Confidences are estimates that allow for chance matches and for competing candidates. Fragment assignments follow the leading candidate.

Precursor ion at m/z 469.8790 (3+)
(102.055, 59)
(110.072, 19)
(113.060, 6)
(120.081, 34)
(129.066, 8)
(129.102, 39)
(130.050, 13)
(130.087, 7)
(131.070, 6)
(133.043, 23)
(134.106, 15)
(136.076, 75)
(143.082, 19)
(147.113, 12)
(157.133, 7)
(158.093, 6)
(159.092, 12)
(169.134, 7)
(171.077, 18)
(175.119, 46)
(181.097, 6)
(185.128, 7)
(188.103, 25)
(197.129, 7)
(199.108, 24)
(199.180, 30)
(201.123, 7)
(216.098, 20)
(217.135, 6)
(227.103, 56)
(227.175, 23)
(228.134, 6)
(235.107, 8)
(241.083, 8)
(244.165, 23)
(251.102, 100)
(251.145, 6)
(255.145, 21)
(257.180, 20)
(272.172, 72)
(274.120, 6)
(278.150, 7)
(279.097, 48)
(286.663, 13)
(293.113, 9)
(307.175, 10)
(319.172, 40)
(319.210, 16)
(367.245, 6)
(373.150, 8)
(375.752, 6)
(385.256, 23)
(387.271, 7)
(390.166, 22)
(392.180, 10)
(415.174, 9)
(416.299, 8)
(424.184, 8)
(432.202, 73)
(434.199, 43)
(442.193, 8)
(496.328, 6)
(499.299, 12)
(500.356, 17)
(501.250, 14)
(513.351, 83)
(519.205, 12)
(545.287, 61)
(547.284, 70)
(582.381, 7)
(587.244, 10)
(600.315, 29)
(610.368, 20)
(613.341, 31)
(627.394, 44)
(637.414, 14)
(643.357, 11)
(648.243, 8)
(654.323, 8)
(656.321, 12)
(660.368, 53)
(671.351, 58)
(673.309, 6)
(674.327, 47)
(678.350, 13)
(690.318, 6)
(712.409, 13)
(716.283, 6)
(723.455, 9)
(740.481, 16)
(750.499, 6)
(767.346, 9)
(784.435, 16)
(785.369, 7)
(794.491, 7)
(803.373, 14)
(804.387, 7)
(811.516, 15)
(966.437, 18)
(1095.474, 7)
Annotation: 175.119 y(1) | 272.172 y(2) | 432.202 y(3) | 545.287 y(4) | 674.327 y(5) | 803.373 y(6) | 966.437 y(7) | 1095.474 y(8) | 216.098 b(2) | 442.193 b(4) | 158.093 y(1)-NH3 | 255.145 y(2)-NH3 | 415.174 y(3)-NH3 | 656.321 y(5)-H2O | 785.369 y(6)-H2O | 424.184 b(4)-H2O | 587.244 b(5)-H2O | 716.283 b(6)-H2O | 188.103 a(2) | 390.166 int PEY | 519.205 int PEYE | 102.055 E immonium | 133.043 C(cam) immonium | 136.076 Y immonium
Proposed sequence: NTPEYEELC(cam)PR - 99%
Molecular formula: C59H90N16O22S | Error: +1.1 ppm | Explained intensity: 32% | Bond coverage: 9 of 10 | Protein: Fibrillin-1 (FBN1, P35555) | Neutral mass: 1406.615 Da
Probable second peptide in the scan: DYLIDGSR, charge 2, m/z 469.73; its peaks: 279.097 b(2) | 319.172 y(3) | 392.180 b(3) | 434.199 y(4) | 547.284 y(5) | 660.368 y(6)

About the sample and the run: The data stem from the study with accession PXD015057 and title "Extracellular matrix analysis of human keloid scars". Sample organism: Homo sapiens. Digestion of the proteins employed trypsin. Which instrument? Q Exactive.